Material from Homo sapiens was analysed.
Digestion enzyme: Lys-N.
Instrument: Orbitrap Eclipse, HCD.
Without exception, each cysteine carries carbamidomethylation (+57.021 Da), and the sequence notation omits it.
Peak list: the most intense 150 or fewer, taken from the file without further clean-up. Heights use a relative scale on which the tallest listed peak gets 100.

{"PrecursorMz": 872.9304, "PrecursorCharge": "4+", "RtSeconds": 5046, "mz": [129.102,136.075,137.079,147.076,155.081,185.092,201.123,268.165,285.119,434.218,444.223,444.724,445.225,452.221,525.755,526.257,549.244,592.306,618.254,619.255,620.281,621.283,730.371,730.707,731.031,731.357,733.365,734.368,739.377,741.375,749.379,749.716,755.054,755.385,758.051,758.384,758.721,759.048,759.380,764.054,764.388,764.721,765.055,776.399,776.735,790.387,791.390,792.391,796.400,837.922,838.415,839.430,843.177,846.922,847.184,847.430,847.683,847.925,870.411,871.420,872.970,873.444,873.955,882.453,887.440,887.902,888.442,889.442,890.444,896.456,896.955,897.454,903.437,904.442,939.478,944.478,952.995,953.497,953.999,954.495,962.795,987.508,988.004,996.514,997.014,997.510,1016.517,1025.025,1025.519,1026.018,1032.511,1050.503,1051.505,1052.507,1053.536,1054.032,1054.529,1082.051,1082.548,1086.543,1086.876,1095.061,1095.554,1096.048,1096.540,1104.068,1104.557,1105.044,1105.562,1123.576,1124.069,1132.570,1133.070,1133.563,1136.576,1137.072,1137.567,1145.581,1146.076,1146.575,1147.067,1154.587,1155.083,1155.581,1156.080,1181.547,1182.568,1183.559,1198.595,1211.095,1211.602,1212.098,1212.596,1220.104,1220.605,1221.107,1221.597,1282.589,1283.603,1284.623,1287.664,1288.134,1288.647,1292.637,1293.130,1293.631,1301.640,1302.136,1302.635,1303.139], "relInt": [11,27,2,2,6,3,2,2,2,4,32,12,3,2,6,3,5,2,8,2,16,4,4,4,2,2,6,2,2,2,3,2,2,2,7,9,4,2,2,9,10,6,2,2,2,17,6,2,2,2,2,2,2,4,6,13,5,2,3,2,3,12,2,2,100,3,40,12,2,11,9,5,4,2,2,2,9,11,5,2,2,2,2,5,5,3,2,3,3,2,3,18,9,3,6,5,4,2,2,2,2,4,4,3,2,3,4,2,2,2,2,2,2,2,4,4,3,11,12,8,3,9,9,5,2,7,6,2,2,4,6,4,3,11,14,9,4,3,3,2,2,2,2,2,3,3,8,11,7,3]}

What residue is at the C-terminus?
Glutamine (Q)

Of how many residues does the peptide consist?
Residue count: 31.

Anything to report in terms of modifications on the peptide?
No, there is none to report.

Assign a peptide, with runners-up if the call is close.
KCDVDIRKDLYANTVLSGGTTMYPGIADRMQ
Match probability: 99%

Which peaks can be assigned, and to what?
y1 +Q: 147.076
y3 +RM: 434.218
y4 +D: 549.244
y5 +A: 620.281
y6 +I: 733.365
y7 +G: 790.387
y9 +YP: 1050.503
y9++: 525.755
y10 +M: 1181.547
y11 +T: 1282.589
b5: 618.254
b7 +IR: 887.440
b7++: 444.223
b12++: 739.377
b13++ +N: 796.400
b14++ +T: 846.922
b15++ +V: 896.456
b16++ +L: 952.995
b17++ +S: 996.514
b18++ +G: 1025.025
b19++ +G: 1053.536
b20++ +T: 1104.068
b21++ +T: 1154.587
b22++ +M: 1220.104
b23++ +Y: 1301.640
b7-NH3: 870.411
b12-H2O++: 730.371
b14-H2O++: 837.922
b14-NH3++: 838.415
b16-NH3++: 944.478
b17-H2O++: 987.508
b18-NH3++: 1016.517
b20-H2O++: 1095.061
b21-H2O++: 1145.581
b22-H2O++: 1211.095
b23-H2O++: 1292.637
int(PG): 155.081
int(TV): 201.123
int(PGI): 268.165
Imm-Y: 136.075
Imm-Y iso1: 137.079
b7++ iso1: 444.724
b7++ iso2: 445.225
y9++ iso1: 526.257
b5 iso1: 619.255
y5 iso1: 621.283
y6 iso1: 734.368
y7 iso1: 791.390
y7 iso2: 792.391
b7-NH3 iso1: 871.420
b7 iso1: 888.442
b7 iso2: 889.442
b7 iso3: 890.444
b15++ iso1: 896.955
b15++ iso2: 897.454
b16++ iso1: 953.497
b16++ iso2: 953.999
b16++ iso3: 954.495
b17-H2O++ iso1: 988.004
b17++ iso1: 997.014
b17++ iso2: 997.510
b18++ iso1: 1025.519
b18++ iso2: 1026.018
y9 iso1: 1051.505
y9 iso2: 1052.507
b19++ iso1: 1054.032
b19++ iso2: 1054.529
b20-H2O++ iso1: 1095.554
b20-H2O++ iso2: 1096.048
b21-H2O++ iso1: 1146.076
b21-H2O++ iso2: 1146.575
b21-H2O++ iso3: 1147.067
b21++ iso1: 1155.083
b21++ iso2: 1155.581
b21++ iso3: 1156.080
b22-H2O++ iso1: 1211.602
b22-H2O++ iso2: 1212.098
b22-H2O++ iso3: 1212.596
b22++ iso1: 1220.605
b22++ iso2: 1221.107
y11 iso1: 1283.603
b23-H2O++ iso1: 1293.130
b23-H2O++ iso2: 1293.631
b23++ iso1: 1302.136
b23++ iso2: 1302.635
b23++ iso3: 1303.139

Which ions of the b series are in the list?
b5, b7, b12, b13, b14, b15, b16, b17, b18, b19, b20, b21, b22 and b23.